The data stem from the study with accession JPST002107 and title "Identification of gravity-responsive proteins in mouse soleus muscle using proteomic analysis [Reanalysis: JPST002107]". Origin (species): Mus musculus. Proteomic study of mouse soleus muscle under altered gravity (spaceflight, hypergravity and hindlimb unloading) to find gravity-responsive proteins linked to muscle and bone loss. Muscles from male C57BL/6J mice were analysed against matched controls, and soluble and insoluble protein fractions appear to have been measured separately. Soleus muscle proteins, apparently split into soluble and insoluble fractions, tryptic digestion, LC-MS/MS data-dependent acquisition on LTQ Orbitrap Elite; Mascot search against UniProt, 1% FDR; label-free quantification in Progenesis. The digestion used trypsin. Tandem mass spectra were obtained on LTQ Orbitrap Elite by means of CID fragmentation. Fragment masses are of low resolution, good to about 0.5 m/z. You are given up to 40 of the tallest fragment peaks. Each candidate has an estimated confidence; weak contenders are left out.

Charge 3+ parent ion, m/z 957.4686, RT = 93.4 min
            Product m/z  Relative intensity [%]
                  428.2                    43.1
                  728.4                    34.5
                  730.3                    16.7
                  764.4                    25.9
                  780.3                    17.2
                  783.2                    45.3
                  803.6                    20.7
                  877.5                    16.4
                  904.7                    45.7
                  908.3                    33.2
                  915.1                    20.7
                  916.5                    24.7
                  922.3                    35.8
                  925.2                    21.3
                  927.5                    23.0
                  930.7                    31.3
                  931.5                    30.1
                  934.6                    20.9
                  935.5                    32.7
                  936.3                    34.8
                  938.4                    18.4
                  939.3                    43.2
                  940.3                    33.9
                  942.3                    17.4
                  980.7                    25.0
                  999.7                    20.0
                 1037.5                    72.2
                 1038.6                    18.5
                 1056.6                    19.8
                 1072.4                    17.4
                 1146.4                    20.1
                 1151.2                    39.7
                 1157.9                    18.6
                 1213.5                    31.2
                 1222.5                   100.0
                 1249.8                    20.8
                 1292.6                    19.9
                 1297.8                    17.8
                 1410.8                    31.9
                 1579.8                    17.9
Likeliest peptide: [Carbamidomethyl]-IVEYLQSYDEITAMTGDGVNDAPALK (very low, 25%)
Annotated peaks:
* 1222.5 = b22^2+
* 783.2 = b13-18^2+
* 428.2 = y4
* 936.3 = b16^2+
* 728.4 = y7
* 908.3 = b15^2+
* 1410.8 = b11
* 927.5 = b16-18^2+
* 803.6 = b6
* 1146.4 = y22-18^2+ or y22-17^2+
* 999.7 = y10
* 1292.6 = y24-17^2+ or y24-18^2+
* 1056.6 = y11
* 1072.4 = b19^2+